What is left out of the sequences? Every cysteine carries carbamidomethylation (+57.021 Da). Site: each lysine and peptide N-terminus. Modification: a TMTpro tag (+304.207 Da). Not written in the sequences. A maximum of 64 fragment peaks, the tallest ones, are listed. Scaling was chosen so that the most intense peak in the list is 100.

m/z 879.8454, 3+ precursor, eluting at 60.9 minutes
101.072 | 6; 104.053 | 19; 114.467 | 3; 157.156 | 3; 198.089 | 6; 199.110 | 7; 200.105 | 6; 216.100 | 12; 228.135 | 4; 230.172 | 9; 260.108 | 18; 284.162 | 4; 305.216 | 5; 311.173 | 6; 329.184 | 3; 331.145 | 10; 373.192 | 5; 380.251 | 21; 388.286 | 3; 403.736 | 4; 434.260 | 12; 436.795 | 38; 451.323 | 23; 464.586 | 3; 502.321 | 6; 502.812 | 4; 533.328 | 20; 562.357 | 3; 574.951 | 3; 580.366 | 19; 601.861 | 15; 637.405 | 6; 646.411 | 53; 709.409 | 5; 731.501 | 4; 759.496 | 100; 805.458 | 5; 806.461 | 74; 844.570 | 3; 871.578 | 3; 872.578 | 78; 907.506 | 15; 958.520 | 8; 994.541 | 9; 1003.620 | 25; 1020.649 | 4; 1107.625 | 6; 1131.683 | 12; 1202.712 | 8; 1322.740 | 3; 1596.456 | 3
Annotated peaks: 101.072 immonium Q; 104.053 immonium M; 198.089 int. NT-18; 199.110 int. TP; 200.105 int. QA; 216.100 int. NT; 228.135 int. LN; 260.108 int. MQ; 305.216 whole tag; 311.173 int. LNT-18; 329.184 int. LNT; 331.145 int. MQA; 373.192 int. LMQ; 403.736 y4^2; 434.260 b1; 451.323 y1; 533.328 b2; 562.357 y2-18; 580.366 y2; 646.411 b3; 709.409 y3; 731.501 a4; 759.496 b4; 806.461 y4; 872.578 b5; 907.506 y5; 994.541 y6; 1003.620 b6; 1107.625 y7; 1131.683 b7; 1202.712 b8
Matches:
#1 EVLLLMQALNTLSTPEEK (0.99)
Mass error: +7.1 ppm; Bond coverage: 15 of 17; Observed mass: 2636.514 Da; Order not shown by the fragments: L9-T11

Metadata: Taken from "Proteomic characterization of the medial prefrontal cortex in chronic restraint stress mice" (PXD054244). Origin (species): Mus musculus. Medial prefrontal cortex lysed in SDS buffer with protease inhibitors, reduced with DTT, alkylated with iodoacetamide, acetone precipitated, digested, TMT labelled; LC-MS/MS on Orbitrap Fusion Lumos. Sample conditions: material: medial prefrontal cortex. Enzymatic digestion was performed using trypsin. MS instrument: Orbitrap Fusion Lumos.